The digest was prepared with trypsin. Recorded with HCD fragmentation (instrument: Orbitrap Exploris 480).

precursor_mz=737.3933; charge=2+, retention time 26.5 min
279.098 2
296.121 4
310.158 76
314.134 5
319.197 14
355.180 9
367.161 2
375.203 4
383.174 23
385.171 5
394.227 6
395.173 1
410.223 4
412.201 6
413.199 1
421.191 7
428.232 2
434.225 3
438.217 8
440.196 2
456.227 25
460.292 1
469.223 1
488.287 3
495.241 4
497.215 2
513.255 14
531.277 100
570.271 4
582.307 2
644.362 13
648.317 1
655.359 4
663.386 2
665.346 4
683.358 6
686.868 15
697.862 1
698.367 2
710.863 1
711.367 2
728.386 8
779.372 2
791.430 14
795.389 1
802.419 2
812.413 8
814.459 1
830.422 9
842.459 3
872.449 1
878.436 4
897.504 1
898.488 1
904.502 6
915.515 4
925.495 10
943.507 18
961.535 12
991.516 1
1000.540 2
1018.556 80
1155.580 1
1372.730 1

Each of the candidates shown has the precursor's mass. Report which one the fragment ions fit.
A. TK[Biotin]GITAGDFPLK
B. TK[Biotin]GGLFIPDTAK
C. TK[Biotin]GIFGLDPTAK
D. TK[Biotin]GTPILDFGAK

(B)

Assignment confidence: probable
Assignments: int(PDT-H2O) 296.121; int(PDT) 314.134; y3+ 319.197; int(GGLF) 375.203; int(PDTA) 385.171; int(K[Biotin]G) 412.201; a2+ 428.232; y4+ 434.225; b2-H2O+ 438.217; b2+ 456.227; int(K[Biotin]GG) 469.223; b3-H2O+ 495.241; y5+ 531.277; b4+ 570.271; int(K[Biotin]GGL) 582.307; y6+ 644.362; a5+ 655.359; b5-H2O+ 665.346; b5+ 683.358; y11++ 686.868; p-H2O++ 728.386; y7+ 791.430; b6-H2O+ 812.413; b6+ 830.422; a7+ 915.515; b7-H2O+ 925.495; b7+ 943.507; y9+ 961.535; y10-H2O+ 1000.540; y10+ 1018.556; b9+ 1155.580; y11+ 1372.730